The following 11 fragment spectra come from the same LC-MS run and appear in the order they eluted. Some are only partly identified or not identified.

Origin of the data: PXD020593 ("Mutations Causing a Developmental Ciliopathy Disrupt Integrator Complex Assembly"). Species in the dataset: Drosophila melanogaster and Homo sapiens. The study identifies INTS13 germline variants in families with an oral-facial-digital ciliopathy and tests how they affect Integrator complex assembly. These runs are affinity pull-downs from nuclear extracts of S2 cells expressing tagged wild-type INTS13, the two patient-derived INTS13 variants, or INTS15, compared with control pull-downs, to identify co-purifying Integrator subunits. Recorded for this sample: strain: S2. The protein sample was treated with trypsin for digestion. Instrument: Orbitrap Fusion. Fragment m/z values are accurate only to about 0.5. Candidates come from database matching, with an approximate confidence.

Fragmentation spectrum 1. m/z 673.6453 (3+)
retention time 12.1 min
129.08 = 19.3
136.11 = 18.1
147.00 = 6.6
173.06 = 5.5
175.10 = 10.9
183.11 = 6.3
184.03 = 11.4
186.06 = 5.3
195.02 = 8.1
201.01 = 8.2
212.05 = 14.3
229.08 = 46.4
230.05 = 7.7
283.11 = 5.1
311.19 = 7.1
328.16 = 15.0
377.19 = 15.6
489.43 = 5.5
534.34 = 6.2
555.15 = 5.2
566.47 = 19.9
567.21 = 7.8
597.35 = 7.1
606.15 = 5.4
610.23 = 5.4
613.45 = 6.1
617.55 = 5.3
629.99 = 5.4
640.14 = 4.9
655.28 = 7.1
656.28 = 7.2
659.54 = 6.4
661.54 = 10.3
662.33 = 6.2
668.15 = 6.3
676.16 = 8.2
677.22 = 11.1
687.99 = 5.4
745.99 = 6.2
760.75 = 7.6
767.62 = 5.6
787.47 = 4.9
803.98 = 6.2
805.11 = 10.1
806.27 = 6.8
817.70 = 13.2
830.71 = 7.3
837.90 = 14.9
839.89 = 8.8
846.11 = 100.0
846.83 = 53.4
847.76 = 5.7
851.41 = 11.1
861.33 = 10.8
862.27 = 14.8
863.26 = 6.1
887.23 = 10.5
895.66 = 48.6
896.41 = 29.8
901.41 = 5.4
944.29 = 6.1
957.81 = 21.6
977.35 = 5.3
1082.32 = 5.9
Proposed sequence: NNVGNRPGQGYGGAANN(deam)AMR (70%) or NNVGNRPGQGYGGAAN(deam)NAMR (25%)
The peaks do not settle the modification site.
Neutral mass: 2017.914 Da
Labelled peaks (best match): 175.10 y1; 377.19 y3; 606.15 y5; 677.22 y6; 862.27 y9; 1082.32 y11; 760.75 y15++; 817.70 y16++; 846.11 y17++; 895.66 y18++; 229.08 b2; 328.16 b3; 655.28 b6; 212.05 b2-NH3; 311.19 b3-NH3; 201.01 a2; 136.11 immonium Y; 863.26 y9 iso1

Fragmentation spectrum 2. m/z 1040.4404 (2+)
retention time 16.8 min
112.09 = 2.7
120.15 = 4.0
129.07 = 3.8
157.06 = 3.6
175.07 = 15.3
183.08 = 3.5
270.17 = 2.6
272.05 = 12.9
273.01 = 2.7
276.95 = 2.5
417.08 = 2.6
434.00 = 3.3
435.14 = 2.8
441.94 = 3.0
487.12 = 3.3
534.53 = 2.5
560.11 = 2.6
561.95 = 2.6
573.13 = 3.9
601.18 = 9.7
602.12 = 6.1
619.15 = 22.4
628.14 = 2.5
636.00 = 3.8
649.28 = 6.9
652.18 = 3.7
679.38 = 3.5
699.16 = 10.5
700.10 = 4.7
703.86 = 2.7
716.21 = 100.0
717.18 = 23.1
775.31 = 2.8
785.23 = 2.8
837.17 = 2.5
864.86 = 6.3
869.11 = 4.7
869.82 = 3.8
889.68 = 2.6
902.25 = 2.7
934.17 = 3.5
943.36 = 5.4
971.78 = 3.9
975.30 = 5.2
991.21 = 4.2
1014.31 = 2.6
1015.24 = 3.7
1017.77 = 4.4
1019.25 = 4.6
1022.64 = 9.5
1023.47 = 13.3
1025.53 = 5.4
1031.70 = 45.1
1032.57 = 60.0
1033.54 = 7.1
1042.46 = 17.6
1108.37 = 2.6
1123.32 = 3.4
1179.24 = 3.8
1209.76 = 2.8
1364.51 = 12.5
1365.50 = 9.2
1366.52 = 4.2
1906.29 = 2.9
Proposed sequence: RDSQNN(deam)GSNFGYSSNFER (85%) or something unlisted (15%)
Matched intensity: 49% | Backbone bonds with an ion: 7 of 17 | Neutral mass: 2078.866 Da | Residues whose order the peaks leave open: R1-D2, S3-Q4, G7-G11, Y12-S13, S14-E17
Labelled peaks: 175.07 y1; 652.18 y5; 902.25 y7; 1364.51 y12; 272.05 b2; 487.12 b4; 601.18 b5; 716.21 b6; 157.06 y1-H2O; 699.16 b6-NH3; 129.07 a1; 573.13 a5; 1031.70 precursor-H2O++; 120.15 immonium F; 700.10 b6-NH3 iso1; 717.18 b6 iso1; 1365.50 y12 iso1

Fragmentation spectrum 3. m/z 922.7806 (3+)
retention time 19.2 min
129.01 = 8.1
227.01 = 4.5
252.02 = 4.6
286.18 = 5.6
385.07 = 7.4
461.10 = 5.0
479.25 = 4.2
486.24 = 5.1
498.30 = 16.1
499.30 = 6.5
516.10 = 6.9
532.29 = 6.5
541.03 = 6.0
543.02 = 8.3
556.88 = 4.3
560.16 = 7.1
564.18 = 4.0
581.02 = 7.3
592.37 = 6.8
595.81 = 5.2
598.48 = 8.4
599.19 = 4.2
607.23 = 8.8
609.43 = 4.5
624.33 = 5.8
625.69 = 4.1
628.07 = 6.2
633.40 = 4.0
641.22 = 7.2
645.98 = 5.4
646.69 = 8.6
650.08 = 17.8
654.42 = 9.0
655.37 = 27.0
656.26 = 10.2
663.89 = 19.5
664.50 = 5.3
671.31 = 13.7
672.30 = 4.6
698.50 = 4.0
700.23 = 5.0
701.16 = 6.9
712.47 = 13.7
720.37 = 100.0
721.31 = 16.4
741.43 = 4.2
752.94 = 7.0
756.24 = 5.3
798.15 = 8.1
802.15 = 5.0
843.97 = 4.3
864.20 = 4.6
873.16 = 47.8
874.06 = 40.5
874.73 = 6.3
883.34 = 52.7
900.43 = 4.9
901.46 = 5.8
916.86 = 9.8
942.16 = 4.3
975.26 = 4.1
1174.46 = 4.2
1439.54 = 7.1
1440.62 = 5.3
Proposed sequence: REEQKPETTNLPPDDDAESDLPIR selected as M+1 (90%)
Matched intensity: 45% | Backbone bonds with an ion: 11 of 23 | Neutral mass: 2765.320 Da (M+1 peak) | Residues whose order the peaks leave open: R1-E2, E3-Q4, P6-N10, P13-D16, S19-D20, P22-R24
Labelled peaks: 385.07 y3; 498.30 y4; 700.23 y6; 900.43 y8; 1439.54 y13; 720.37 y13++; 286.18 b2; 543.02 b4; 671.31 b5; 607.23 b10++; 663.89 b11++; 712.47 b12++; 646.69 b17+++; 883.34 y8-NH3; 598.48 b10-H2O++; 129.01 a1; 499.30 y4 iso1; 672.30 b5 iso1; 1440.62 y13 iso1

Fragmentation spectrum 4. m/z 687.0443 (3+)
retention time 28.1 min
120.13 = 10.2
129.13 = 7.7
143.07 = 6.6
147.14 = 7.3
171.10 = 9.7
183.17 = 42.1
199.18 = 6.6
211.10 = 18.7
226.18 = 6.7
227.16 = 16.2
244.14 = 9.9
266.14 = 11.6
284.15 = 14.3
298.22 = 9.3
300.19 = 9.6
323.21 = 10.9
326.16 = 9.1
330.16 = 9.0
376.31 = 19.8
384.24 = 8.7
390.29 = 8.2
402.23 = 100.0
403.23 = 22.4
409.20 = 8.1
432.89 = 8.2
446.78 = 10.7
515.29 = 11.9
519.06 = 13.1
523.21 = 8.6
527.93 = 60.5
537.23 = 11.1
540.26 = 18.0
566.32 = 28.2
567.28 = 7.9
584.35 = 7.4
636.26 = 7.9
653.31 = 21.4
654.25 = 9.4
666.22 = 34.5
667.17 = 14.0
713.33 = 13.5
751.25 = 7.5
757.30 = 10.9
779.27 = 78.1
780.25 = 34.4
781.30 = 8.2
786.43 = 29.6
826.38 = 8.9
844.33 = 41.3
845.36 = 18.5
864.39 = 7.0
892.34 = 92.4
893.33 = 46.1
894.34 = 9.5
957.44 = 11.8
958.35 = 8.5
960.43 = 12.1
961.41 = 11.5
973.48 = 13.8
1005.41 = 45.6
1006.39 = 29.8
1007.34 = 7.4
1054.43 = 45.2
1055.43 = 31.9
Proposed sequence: N(deam)GVHQEIILPLSNQIPGTK (95%)
Matched intensity: 64% | Backbone bonds with an ion: 12 of 18 | Neutral mass: 2058.111 Da | Residues whose order the peaks leave open: N1-H4, N13-Q14, P16-T18
Labelled peaks: 147.14 y1; 402.23 y4; 515.29 y5; 757.30 y7; 844.33 y8; 957.44 y9; 1054.43 y10; 527.93 y10++; 584.35 y11++; 409.20 b4; 537.23 b5; 666.22 b6; 779.27 b7; 390.29 b7++; 892.34 b8; 446.78 b8++; 1005.41 b9; 129.13 y1-H2O; 751.25 a7; 864.39 a8; 826.38 y8-H2O or y15++; 403.23 y4 iso1; 667.17 b6 iso1; 780.25 b7 iso1; 845.36 y8 iso1; 893.33 b8 iso1; 958.35 y9 iso1; 1006.39 b9 iso1; 1055.43 y10 iso1

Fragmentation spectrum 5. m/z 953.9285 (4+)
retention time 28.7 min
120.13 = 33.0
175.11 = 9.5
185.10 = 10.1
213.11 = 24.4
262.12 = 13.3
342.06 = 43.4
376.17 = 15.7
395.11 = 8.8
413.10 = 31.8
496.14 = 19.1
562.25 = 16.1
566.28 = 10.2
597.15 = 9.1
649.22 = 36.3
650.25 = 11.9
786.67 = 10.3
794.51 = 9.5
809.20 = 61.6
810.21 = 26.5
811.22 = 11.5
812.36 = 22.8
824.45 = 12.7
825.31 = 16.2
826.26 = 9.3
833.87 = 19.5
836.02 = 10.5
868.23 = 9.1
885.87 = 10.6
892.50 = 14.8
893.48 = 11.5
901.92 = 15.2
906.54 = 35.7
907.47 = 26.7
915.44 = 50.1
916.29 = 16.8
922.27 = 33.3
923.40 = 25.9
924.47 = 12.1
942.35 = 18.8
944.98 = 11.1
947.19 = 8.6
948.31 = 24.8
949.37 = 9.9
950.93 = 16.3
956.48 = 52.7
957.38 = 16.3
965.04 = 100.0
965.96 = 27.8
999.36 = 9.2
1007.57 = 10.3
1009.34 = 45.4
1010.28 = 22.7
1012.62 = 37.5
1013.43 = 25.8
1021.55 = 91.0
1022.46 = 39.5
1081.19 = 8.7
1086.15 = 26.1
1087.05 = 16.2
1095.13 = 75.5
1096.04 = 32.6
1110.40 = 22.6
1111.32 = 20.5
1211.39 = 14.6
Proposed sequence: QEHQTEAVFNHTEDYVLFPDEATTSLC(cam)SWNSR selected as M+1 (99%)
Matched intensity: 51% | Backbone bonds with an ion: 16 of 31 | Neutral mass: 3811.685 Da (M+1 peak) | Residues whose order the peaks leave open: Q1-H3, Q4-A7, V8-D14, P19-A22, N30-S31
Labelled peaks: 175.11 y1; 376.17 y3; 562.25 y4; 649.22 y5; 809.20 y6; 922.27 y7; 1009.34 y8; 1110.40 y9; 1211.39 y10; 812.36 y14++; 885.87 y15++; 942.35 y16++; 395.11 b3; 413.10 b7++; 833.87 b14++; 915.44 b15++; 965.04 b16++; 1021.55 b17++; 1095.13 b18++; 262.12 y2 or b4++; 120.13 immonium F; 650.25 y5 iso1; 810.21 y6 iso1; 1010.28 y8 iso1

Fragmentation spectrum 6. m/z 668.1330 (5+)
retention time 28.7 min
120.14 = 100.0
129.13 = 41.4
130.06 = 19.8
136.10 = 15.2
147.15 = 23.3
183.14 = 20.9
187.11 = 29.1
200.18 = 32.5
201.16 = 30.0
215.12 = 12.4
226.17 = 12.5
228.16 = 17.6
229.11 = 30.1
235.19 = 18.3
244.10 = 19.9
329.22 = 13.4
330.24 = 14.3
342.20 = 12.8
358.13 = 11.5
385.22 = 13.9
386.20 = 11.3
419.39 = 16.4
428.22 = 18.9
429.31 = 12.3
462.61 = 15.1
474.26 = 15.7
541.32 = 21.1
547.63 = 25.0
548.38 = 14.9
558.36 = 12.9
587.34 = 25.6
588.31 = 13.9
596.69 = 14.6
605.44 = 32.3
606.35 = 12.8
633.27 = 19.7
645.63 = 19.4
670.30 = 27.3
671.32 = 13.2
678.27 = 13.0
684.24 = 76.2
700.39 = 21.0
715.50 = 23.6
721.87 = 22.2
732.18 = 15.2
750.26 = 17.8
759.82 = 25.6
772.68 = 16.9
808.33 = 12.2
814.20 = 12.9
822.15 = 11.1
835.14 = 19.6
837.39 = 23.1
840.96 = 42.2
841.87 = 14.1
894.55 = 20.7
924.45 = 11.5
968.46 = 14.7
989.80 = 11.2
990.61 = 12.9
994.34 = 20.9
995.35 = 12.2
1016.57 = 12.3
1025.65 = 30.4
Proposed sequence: AKEVIEFGGENIDFDKDGYN(deam)GLSHLINNVK (90%)
Matched intensity: 55% | Backbone bonds with an ion: 17 of 29 | Neutral mass: 3335.629 Da | Residues whose order the peaks leave open: A1-K2, G8-I12, D15-D17, G18-Y19, N20-L22, N27-V29
Labelled peaks: 147.15 y1; 474.26 y4; 587.34 y5; 700.39 y6; 419.39 y7++; 924.45 y8; 605.44 y11++; 715.50 y13++; 894.55 y16++; 968.46 y17++; 1025.65 y18++; 684.24 y18+++; 840.96 y23+++; 200.18 b2; 329.22 b3; 428.22 b4; 541.32 b5; 670.30 b6; 129.13 y1-H2O; 228.16 y2-H2O; 229.11 y2-NH3; 342.20 y3-H2O; 183.14 b2-NH3; 837.39 y7 or y15++; 120.14 immonium F; 136.10 immonium Y; 671.32 b6 iso1

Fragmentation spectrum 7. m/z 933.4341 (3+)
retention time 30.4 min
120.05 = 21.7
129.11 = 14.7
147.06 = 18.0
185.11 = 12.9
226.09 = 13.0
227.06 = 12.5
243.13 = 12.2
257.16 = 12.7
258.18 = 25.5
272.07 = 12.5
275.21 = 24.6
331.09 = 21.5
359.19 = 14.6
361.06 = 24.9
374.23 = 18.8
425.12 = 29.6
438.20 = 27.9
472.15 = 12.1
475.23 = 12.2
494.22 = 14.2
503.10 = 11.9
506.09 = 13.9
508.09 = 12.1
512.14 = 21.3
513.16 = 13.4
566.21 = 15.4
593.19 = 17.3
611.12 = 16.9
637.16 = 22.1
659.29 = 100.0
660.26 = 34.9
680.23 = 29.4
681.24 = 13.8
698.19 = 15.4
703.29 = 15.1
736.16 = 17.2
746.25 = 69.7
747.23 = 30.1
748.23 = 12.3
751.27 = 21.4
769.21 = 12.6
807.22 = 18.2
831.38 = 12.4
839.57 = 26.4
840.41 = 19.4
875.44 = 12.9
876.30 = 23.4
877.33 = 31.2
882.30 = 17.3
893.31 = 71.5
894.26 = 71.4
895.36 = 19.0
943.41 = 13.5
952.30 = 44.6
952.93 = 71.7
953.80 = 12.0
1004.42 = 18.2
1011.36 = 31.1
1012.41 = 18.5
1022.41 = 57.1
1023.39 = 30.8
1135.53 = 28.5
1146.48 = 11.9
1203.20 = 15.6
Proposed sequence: MNDFEVASPPDDSVSALEFSPSTVQK selected as M+1 (99%)
Matched intensity: 47% | Backbone bonds with an ion: 16 of 25 | Neutral mass: 2797.280 Da (M+1 peak) | Residues whose order the peaks leave open: M1-D3, P9-S13, V14-A16, P21-S22
Labelled peaks: 147.06 y1; 275.21 y2; 374.23 y3; 475.23 y4; 659.29 y6; 746.25 y7; 893.31 y8; 1022.41 y9; 1135.53 y10; 952.30 y18++; 361.06 b3; 508.09 b4; 637.16 b5; 736.16 b6; 807.22 b7; 703.29 b13++; 875.44 y8-H2O; 1004.42 y9-H2O; 876.30 b8-H2O or y8-NH3; 120.05 immonium F; 660.26 y6 iso1; 747.23 y7 iso1; 1023.39 y9 iso1

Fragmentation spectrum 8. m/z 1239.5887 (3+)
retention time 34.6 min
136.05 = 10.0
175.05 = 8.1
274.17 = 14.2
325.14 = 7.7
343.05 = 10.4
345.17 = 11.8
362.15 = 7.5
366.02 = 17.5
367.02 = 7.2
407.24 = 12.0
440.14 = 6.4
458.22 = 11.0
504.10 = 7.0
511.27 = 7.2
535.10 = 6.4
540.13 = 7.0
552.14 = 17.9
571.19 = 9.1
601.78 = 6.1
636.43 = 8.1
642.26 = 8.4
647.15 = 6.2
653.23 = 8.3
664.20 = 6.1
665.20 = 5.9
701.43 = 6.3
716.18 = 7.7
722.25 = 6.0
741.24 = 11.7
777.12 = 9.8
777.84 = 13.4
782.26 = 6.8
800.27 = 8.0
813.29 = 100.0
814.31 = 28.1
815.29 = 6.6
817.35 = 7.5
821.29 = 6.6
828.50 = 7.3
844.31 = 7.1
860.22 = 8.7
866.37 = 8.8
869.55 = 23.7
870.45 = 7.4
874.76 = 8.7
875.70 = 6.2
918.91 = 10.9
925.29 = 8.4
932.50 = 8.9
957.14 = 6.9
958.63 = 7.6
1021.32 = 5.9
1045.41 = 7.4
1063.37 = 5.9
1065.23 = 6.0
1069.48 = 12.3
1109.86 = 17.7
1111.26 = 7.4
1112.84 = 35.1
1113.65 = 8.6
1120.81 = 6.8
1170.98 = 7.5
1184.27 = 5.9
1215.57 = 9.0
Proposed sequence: LPNNLTFTN(deam)SLGESYDIVPSPYTYTDPPDTEVR (65%) or LPNNLTFTNSLGESYDIVPSPYTYTDPPDTEVR selected as M+1 (10%) or LPNN(deam)LTFTNSLGESYDIVPSPYTYTDPPDTEVR (10%)
A deamidated peptide is hard to tell from a heavier isotope of the unmodified one.
Neutral mass: 3715.744 Da
Labelled peaks (best match): 175.05 y1; 274.17 y2; 504.10 y4; 716.18 y6; 813.29 y7; 407.24 y7++; 869.55 y15++; 918.91 y16++; 325.14 b3; 552.14 b5; 653.23 b6; 800.27 b7; 535.10 b5-NH3; 782.26 b7-H2O; 136.05 immonium Y; 814.31 y7 iso1

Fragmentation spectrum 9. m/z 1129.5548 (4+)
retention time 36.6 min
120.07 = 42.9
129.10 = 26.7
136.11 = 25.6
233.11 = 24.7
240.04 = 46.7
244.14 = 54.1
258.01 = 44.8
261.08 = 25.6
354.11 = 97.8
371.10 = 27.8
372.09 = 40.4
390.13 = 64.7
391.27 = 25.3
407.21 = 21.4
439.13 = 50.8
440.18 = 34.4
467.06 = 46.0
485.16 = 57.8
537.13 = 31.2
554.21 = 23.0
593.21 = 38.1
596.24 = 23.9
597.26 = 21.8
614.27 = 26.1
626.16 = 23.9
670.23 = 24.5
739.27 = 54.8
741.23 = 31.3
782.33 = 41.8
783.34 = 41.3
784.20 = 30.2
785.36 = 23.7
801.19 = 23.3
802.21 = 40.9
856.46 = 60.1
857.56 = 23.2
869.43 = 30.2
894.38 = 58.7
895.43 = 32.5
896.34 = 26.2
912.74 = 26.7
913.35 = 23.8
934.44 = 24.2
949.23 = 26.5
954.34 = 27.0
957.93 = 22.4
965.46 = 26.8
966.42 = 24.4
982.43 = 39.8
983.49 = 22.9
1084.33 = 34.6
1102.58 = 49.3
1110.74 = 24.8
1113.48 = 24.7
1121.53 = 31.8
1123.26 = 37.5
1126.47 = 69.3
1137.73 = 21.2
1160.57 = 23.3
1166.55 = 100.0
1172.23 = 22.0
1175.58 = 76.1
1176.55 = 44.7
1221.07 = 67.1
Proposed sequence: EQNIEQ(deam)IYPVNALSFHNVYQTFATGGSDGIVNIWDGFNKK (25%) or EQNIEQIYPVNALSFHNVYQTFATGGSDGIVNIWDGFNKK selected as M+1 (20%) or EQNIEQIYPVN(deam)ALSFHNVYQTFATGGSDGIVNIWDGFNKK (20%) or EQNIEQIYPVNALSFHN(deam)VYQTFATGGSDGIVNIWDGFNKK (15%) or something unlisted (20%)
A deamidated peptide is hard to tell from a heavier isotope of the unmodified one.
Neutral mass: 4514.190 Da
Labelled peaks (best match): 593.21 y5; 894.38 y7; 1121.53 y9; 1166.55 y32+++; 258.01 b2; 372.09 b3; 485.16 b4; 614.27 b5; 856.46 b7; 371.10 y3-H2O; 240.04 b2-H2O; 354.11 b3-H2O; 596.24 b5-H2O; 120.07 immonium F; 136.11 immonium Y; 857.56 b7 iso1; 895.43 y7 iso1

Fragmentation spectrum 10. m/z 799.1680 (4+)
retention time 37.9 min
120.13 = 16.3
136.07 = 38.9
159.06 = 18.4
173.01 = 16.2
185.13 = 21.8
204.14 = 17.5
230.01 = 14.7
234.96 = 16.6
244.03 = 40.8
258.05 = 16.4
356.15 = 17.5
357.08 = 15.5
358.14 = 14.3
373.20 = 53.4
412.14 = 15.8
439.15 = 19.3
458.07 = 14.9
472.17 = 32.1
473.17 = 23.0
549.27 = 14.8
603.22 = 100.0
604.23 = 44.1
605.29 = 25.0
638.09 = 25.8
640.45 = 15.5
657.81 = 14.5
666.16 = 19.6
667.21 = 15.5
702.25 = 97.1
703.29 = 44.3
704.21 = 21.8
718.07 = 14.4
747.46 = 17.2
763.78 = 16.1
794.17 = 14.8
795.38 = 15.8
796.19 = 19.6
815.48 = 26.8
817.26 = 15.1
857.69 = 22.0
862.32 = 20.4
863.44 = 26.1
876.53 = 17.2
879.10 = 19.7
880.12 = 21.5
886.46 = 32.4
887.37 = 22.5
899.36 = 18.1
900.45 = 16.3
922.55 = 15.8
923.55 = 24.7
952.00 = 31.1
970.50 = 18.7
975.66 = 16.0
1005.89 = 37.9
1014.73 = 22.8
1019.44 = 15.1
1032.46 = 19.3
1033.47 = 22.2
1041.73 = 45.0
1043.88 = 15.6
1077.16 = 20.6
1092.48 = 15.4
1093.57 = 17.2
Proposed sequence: TGAYC(cam)IPVLEQIDPTKDYIQALVMVPTR selected as M+2 (98%)
Matched intensity: 41% | Backbone bonds with an ion: 11 of 27 | Neutral mass: 3192.643 Da (M+2 peak) | Residues whose order the peaks leave open: T1-G2, Y4-I6, P7-V8, L9-Y18, I19-Q20, P26-R28
Labelled peaks: 373.20 y3; 472.17 y4; 603.22 y5; 702.25 y6; 815.48 y7; 886.46 y8; 159.06 b2; 230.01 b3; 666.16 b6; 862.32 b8; 1033.47 b18++; 258.05 y2-H2O; 356.15 y3-NH3; 794.17 precursor-H2O++++; 136.07 immonium Y; 604.23 y5 iso1; 703.29 y6 iso1; 887.37 y8 iso1

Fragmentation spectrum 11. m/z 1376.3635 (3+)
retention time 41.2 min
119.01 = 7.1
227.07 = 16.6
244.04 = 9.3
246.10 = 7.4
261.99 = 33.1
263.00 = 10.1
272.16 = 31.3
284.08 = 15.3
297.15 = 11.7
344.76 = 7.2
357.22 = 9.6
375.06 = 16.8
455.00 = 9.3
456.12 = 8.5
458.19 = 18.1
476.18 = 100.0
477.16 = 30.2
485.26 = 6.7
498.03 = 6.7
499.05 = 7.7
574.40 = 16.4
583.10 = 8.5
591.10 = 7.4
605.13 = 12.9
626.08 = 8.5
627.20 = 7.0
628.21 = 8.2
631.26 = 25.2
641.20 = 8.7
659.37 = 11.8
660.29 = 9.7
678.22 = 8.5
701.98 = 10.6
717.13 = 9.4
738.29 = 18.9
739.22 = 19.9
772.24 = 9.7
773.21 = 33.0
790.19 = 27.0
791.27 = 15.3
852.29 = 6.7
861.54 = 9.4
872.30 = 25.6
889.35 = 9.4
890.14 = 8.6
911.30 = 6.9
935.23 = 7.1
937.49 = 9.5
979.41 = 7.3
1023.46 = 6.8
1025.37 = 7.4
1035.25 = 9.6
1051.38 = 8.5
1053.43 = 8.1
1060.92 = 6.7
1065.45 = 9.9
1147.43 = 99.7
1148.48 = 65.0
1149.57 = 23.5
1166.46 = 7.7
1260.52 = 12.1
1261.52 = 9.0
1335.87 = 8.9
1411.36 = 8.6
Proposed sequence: TC(cam)ITEN(deam)AVYQYLSPELDKLQLESGILPAQIFDGFPR (40%) or TC(cam)ITENAVYQYLSPELDKLQLESGILPAQIFDGFPR selected as M+1 (25%) or TC(cam)ITENAVYQYLSPELDKLQ(deam)LESGILPAQIFDGFPR (5%) or something unlisted (30%)
Neutral mass: 4126.069 Da
Labelled peaks (best match): 272.16 y2; 738.29 y6; 979.41 y8; 1147.43 y10; 574.40 y10++; 1260.52 y11; 1065.45 y19++; 1335.87 y24++; 261.99 b2; 375.06 b3; 605.13 b5; 1053.43 b9; 244.04 b2-H2O; 773.21 b7-H2O; 872.30 b8-H2O; 458.19 y4-H2O or b4-H2O; 476.18 y4 or b4; 1148.48 y10 iso1; 1261.52 y11 iso1